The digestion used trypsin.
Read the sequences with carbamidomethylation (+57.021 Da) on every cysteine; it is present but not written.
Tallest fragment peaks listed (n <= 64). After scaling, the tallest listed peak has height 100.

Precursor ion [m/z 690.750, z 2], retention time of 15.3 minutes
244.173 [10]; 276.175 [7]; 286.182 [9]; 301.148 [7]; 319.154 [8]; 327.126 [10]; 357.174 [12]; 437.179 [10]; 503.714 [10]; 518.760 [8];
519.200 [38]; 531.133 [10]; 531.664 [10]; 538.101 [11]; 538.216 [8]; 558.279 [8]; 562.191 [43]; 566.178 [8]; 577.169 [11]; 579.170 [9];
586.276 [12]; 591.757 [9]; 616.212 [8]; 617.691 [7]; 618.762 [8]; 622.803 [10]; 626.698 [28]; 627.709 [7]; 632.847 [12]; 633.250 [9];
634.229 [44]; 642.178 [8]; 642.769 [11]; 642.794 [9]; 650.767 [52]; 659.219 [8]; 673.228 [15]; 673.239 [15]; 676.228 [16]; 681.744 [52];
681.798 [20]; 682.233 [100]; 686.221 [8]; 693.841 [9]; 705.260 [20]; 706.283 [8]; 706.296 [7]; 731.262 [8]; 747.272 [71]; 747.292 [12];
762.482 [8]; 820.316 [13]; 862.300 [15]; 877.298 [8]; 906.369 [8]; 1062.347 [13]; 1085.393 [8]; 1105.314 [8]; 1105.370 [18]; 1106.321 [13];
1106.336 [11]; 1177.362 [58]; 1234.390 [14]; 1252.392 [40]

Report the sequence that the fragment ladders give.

The 2+ precursor ion, m/z 690.750, has neutral mass 1379.485 Da.

With water plus a proton (19.018) as the starting point, the y ladder from the C-terminus reads:
y? 562.191: +543.173 = a gap, left open
y? 676.228: +114.037 = N
y? 747.272: +71.044 = A
y? 862.300: +115.028 = D
y? 1105.314: +243.014 = Y(+79.97)
y? 1252.392: +147.078 = F
From the end of the y ladder to the whole peptide (MH+): 128.10 = K

The b ladder begins at 1.007 (a proton) and is read from the N-terminus:
b2 276.175: +275.168 = tentatively F + K, order unknown
b3 519.200: +243.025 = Y(+79.97)
b4 634.229: +115.029 = D
b5 705.260: +71.031 = A
b? 1062.347: +357.087 = a gap, left open
b? 1177.362: +115.015 = D
b? 1234.390: +57.028 = G
Last b -> MH+ - H2O (whole peptide): 128.09 = K

The complement of y 562.191 lies 243.04 from b 1062.347: Y(+79.97)

With a calculated mass of 1379.484 Da, KFY[+79.9663]DANY[+79.9663]DGK is the matched peptide.

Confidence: high
Peak annotations:
b2 276.175
y3-H2O 301.148
b3 519.200
b7++ 531.664
y4 562.191
FY[+79.9663]DA internal 577.169
b4-H2O 616.212
b9++ 617.691
y9++ 626.698
b4 634.229
y5-NH3 659.219
y5 676.228
parent-H2O++ 681.744
parent-NH3++ 682.233
b5 705.260
y6 747.272
y7 862.300
b7 1062.347
y8 1105.314
b8 1177.362
b9 1234.390
y9 1252.392